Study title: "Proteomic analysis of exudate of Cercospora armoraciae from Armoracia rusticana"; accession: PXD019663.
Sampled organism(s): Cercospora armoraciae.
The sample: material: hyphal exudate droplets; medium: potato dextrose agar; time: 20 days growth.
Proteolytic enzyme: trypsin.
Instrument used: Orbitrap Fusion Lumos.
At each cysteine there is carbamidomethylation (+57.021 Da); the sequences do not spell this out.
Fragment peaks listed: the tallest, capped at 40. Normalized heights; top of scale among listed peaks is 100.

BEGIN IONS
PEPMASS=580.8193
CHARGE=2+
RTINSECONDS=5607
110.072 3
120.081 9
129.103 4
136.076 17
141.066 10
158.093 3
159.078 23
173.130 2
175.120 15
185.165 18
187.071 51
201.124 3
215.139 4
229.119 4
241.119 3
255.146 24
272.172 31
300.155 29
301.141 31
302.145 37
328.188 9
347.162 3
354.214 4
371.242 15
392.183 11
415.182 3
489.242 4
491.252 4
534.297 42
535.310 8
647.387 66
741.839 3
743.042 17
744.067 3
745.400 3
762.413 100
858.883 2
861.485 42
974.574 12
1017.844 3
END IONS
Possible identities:
1. GELVDLYVPR 99%
Matched intensity: 75% | Backbone bonds with an ion: 8 of 9 | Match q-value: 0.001 | Protein: 40S ribosomal protein S21 (CKM354_000572400, A0A9P3CGH1) | Protein positions: 6-15 | Neutral mass: 1159.624 Da | Stretches of unproven order: G1-E2
Fragment assignments:
  175.120 y1
  272.172 y2
  371.242 y3
  534.297 y4
  647.387 y5
  762.413 y6
  861.485 y7
  974.574 y8
  187.071 b2
  300.155 b3
  158.093 y1-NH3
  255.146 y2-NH3
  354.214 y3-NH3
  159.078 a2
  201.124 internal-DL-CO
  229.119 internal-DL
  328.188 internal-LVD
  392.183 internal-DLY
  491.252 internal-VDLY
  136.076 immonium Y